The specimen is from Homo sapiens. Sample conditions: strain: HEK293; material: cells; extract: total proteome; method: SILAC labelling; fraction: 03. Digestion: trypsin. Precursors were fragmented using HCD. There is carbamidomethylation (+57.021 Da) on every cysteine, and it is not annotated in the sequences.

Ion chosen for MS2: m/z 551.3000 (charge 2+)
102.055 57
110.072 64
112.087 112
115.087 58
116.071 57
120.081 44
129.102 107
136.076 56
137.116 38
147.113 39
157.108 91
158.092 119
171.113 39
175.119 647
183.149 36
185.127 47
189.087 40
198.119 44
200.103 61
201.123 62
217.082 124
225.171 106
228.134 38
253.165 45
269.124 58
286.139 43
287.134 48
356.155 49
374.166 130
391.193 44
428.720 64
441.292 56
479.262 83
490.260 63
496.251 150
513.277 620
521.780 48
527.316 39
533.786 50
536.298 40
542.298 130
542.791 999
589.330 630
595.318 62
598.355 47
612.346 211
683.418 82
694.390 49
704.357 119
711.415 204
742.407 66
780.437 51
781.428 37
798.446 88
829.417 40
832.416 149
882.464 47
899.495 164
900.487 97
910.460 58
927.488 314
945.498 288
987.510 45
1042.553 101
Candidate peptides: {"RLQDVVSER": "90%"}
Molecular formula: C45H80N16O16
Calculated mass: 1100.5938 Da
Bonds covered: 8 of 8
Source protein: Retinoblastoma-like protein 1 (RBL1, P28749)
Position in protein: 1057-1065
Precursor neutral mass: 1100.585 Da
Order not shown by the fragments: none
Identified fragments: immonium E = 102.055; immonium R-NH3 = 112.087; y_1-H2O = 157.108; y_1-NH3 = 158.092; y_1 = 175.119; int(SE-CO) = 189.087; int(SE) = 217.082; b_2-NH3 = 253.165; y_2-NH3 = 287.134; y_3-NH3 = 374.166; y_3 = 391.193; y_4 = 490.260; b_4-NH3 = 496.251; b_4 = 513.277; precursor-H2O(2+) = 542.298; precursor-NH3(2+) = 542.791; y_5 = 589.330; b_5-NH3 = 595.318; b_5 = 612.346; a_6 = 683.418; b_6-NH3 = 694.390; y_6 = 704.357; b_6 = 711.415; b_7-H2O = 780.437; b_7 = 798.446; y_7 = 832.416; a_8 = 899.495; b_8-NH3 = 910.460; b_8 = 927.488; y_8 = 945.498